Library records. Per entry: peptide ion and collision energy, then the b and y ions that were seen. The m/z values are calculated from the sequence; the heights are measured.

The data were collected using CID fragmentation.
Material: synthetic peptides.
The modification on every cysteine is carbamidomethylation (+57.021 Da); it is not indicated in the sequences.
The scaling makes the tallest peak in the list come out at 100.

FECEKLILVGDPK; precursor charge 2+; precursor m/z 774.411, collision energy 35
1401.708=1 [b12]
1400.745=1 [y12]
1304.656=100 [b11]
1271.703=3 [y11]
1189.629=3 [b10]
1132.607=24 [b9]
1111.672=6 [y10]
1033.539=10 [b8]
982.630=7 [y9]
920.455=12 [b7]
854.535=12 [y8]
807.371=7 [b6]
741.451=12 [y7]
700.876=2 [y12^2]
694.286=3 [b5]
636.355=22 [y11^2]
628.366=10 [y6]
595.318=1 [b10^2]
566.192=4 [b4]
556.340=1 [y10^2]
517.273=1 [b8^2]
515.282=4 [y5]
437.149=3 [b3]
416.214=8 [y4]
371.229=1 [y7^2]
359.193=1 [y3]
277.118=1 [b2]
244.166=28 [y2]

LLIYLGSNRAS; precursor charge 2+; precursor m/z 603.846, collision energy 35
1101.641=1 [b10]
1093.600=1 [y10]
1030.604=11 [b9]
980.516=25 [y9]
874.503=2 [b8]
867.432=47 [y8]
760.460=4 [b7]
704.369=44 [y7]
673.428=12 [b6]
616.407=30 [b5]
591.284=92 [y6]
551.324=100 [b10^2]
547.304=3 [y10^2]
534.263=21 [y5]
515.806=77 [b9^2]
503.323=47 [b4]
490.762=17 [y9^2]
447.231=11 [y4]
434.220=2 [y8^2]
352.688=1 [y7^2]
340.259=18 [b3]
333.188=4 [y3]
296.146=1 [y6^2]
227.175=22 [b2]
177.087=1 [y2]

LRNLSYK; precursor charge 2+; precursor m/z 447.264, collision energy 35
780.436=1 [y6]
747.415=100 [b6]
624.335=9 [y5]
584.352=56 [b5]
510.292=3 [y4]
497.319=16 [b4]
397.208=18 [y3]
390.722=9 [y6^2]
384.235=8 [b3]
374.211=2 [b6^2]
312.671=1 [y5^2]
310.176=24 [y2]
270.192=4 [b2]
249.163=1 [b4^2]
147.113=20 [y1]

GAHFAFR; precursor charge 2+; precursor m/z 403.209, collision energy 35
677.352=3 [y5]
631.299=2 [b6]
540.293=42 [y4]
484.230=3 [b5]
413.193=4 [b4]
393.224=18 [y3]
374.698=4 [y6^2]
339.180=100 [y5^2]
322.187=4 [y2]
270.650=1 [y4^2]
266.125=17 [b3]
175.119=6 [y1]
129.066=1 [b2]

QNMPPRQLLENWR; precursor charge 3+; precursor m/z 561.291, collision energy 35
1308.717=1 [y10]
965.499=1 [b8]
958.510=3 [y7]
852.414=1 [b7]
830.452=15 [y6]
777.404=64 [y12^2]
754.377=2 [b12^2]
724.356=1 [b6]
720.382=25 [y11^2]
717.368=20 [y5]
661.338=2 [b11^2]
654.862=100 [y10^2]
606.336=21 [y9^2]
604.316=27 [b10^2]
604.284=27 [y4]
568.255=1 [b5]
557.809=1 [y8^2]
483.253=4 [b8^2]
479.759=1 [y7^2]
475.241=25 [y3]
471.202=2 [b4]
415.730=3 [y6^2]
374.149=6 [b3]
361.198=2 [y2]
359.188=3 [y5^2]
302.646=1 [y4^2]
243.109=5 [b2]
238.124=1 [y3^2]
181.103=1 [y2^2]
175.119=2 [y1]

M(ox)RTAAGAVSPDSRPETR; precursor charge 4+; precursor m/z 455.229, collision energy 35
1160.536=1 [b12]
861.425=1 [b9]
860.422=1 [y7]
774.393=5 [b8]
771.870=1 [b15^2]
745.395=1 [y6]
675.324=21 [b7]
658.822=1 [b13^2]
658.363=1 [y5]
636.321=7 [y12^2]
607.810=4 [y11^2]
604.287=5 [b6]
580.772=1 [b12^2]
572.291=43 [y10^2]
557.624=1 [y16^3]
548.598=2 [b16^3]
547.266=6 [b5]
537.256=3 [b11^2]
522.757=100 [y9^2]
514.916=1 [b15^3]
505.590=1 [y15^3]
502.262=1 [y4]
479.742=60 [b10^2]
479.241=60 [y8^2]
476.229=2 [b4]
471.908=1 [y14^3]
471.902=1 [b14^3]
448.229=2 [y13^3]
439.551=2 [b13^3]
431.216=31 [b9^2]
424.549=9 [y12^3]
405.542=4 [y11^3]
387.700=26 [b8^2]
381.863=16 [y10^3]
373.201=11 [y6^2]
348.840=21 [y9^3]
338.166=22 [b7^2]
329.685=6 [y5^2]
319.830=13 [y8^3]
304.144=1 [b2]
302.647=2 [b6^2]
287.479=1 [y7^3]
276.167=1 [y2]
274.136=1 [b5^2]
249.137=1 [y6^3]
238.618=1 [b4^2]
220.126=1 [y5^3]
203.108=1 [y3^2]
203.099=1 [b3^2]
175.119=1 [y1]

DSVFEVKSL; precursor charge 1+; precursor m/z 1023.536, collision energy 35
908.509=29 [y8]
892.441=100 [b8]
821.477=3 [y7]
805.409=9 [b7]
722.408=11 [y6]
677.314=47 [b6]
578.246=29 [b5]
575.340=4 [y5]
449.203=4 [b4]
446.297=13 [y4]
347.229=12 [y3]
302.135=1 [b3]

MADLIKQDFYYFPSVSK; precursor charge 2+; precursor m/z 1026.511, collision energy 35
1905.909=7 [b16]
1849.937=1 [y15]
1818.877=6 [b15]
1734.910=1 [y14]
1719.809=6 [b14]
1632.777=3 [b13]
1621.826=10 [y13]
1535.724=83 [b12]
1508.742=83 [y12]
1388.656=34 [b11]
1380.647=73 [y11]
1252.589=43 [y10]
1225.592=24 [b10]
1137.562=43 [y9]
1062.529=26 [b9]
990.493=100 [y8]
953.458=30 [b16^2]
925.472=37 [y15^2]
915.460=53 [b8]
909.942=14 [b15^2]
867.959=50 [y14^2]
860.408=18 [b14^2]
827.430=34 [y7]
816.892=6 [b13^2]
811.417=15 [y13^2]
800.433=27 [b7]
768.366=6 [b12^2]
754.875=18 [y12^2]
690.827=8 [y11^2]
672.375=29 [b6]
664.366=48 [y6]
613.300=3 [b10^2]
569.284=8 [y9^2]
544.280=27 [b5]
517.298=92 [y5]
495.750=5 [y8^2]
458.234=7 [b8^2]
431.196=21 [b4]
420.245=6 [y4]
333.213=1 [y3]
318.112=12 [b3]

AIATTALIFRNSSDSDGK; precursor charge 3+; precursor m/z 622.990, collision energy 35
1548.802=1 [b15]
1461.770=1 [b14]
1409.702=1 [y13]
1259.711=1 [b12]
1225.581=1 [y11]
1172.679=1 [b11]
1112.497=1 [y10]
1058.636=1 [b10]
902.535=1 [b9]
898.463=1 [y17^2]
860.929=1 [b17^2]
841.921=100 [y16^2]
809.327=3 [y8]
806.402=17 [y15^2]
774.904=1 [b15^2]
755.878=5 [y14^2]
731.388=1 [b14^2]
705.355=4 [y13^2]
695.284=1 [y7]
673.875=1 [b13^2]
669.836=5 [y12^2]
642.382=1 [b7]
630.359=1 [b12^2]
613.294=7 [y11^2]
608.252=3 [y6]
586.843=1 [b11^2]
556.752=4 [y10^2]
529.821=4 [b10^2]
529.298=1 [b6]
521.220=1 [y5]
483.218=2 [y9^2]
458.261=1 [b5]
406.193=1 [y4]
405.167=1 [y8^2]
357.213=1 [b4]
348.146=1 [y7^2]
319.161=1 [y3]
261.114=1 [y5^2]
256.166=1 [b3]
204.134=1 [y2]
185.128=2 [b2]

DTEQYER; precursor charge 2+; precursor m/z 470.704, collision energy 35
825.374=8 [y6]
766.289=37 [b6]
724.326=65 [y5]
637.246=26 [b5]
595.283=43 [y4]
474.183=2 [b4]
467.225=4 [y3]
413.190=56 [y6^2]
362.667=50 [y5^2]
346.124=100 [b3]
304.162=28 [y2]
298.145=8 [y4^2]
217.082=50 [b2]
175.119=51 [y1]